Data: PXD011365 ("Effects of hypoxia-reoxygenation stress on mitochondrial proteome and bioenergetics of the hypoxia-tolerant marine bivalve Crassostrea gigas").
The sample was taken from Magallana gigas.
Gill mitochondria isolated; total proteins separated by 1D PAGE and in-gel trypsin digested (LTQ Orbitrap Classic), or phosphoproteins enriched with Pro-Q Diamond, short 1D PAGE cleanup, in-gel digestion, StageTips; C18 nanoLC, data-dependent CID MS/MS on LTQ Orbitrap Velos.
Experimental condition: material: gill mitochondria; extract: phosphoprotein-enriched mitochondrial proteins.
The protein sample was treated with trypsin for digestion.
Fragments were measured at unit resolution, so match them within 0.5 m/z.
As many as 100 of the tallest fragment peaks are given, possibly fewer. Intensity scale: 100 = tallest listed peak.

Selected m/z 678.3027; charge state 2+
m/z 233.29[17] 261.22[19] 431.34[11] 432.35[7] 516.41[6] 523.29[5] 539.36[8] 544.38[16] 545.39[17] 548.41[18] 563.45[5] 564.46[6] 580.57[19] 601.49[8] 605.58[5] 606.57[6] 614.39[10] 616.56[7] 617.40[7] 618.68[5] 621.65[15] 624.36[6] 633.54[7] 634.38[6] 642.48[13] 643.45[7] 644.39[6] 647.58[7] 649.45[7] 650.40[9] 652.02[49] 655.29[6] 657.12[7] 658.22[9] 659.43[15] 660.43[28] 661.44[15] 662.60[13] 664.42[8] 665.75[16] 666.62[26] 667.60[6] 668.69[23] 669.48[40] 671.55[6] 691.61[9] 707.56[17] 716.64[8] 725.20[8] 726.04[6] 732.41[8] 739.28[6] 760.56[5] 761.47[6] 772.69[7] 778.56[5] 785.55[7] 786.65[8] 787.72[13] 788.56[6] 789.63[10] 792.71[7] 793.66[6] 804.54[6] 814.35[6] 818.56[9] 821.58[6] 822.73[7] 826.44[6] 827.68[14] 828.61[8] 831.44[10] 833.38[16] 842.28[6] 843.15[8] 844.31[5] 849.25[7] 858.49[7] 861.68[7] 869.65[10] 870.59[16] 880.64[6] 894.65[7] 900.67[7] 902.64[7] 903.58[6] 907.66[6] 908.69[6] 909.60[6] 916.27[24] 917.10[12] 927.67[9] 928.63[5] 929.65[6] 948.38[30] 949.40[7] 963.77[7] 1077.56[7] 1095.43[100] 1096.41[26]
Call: LFFDTDC[Carbamidomethyl]YFK, secure, 99%
PTMs: carbamidomethylation on C7
Formula: C65H86N12O18S
Calculated monoisotopic mass: 1354.5904 Da
Bonds covered: 5 of 9
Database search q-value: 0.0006
Precursor neutral mass: 1354.591 Da
Fragment assignments:
- 617.40: y4
- 732.41: y5
- 833.38: y6
- 948.38: y7
- 1095.43: y8
- 548.41: y8 2+
- 261.22: b2
- 523.29: b4
- 624.36: b5
- 739.28: b6
- 233.29: a2
- 669.48: p-H2O 2+
- 949.40: y7 isotope
- 1096.41: y8 isotope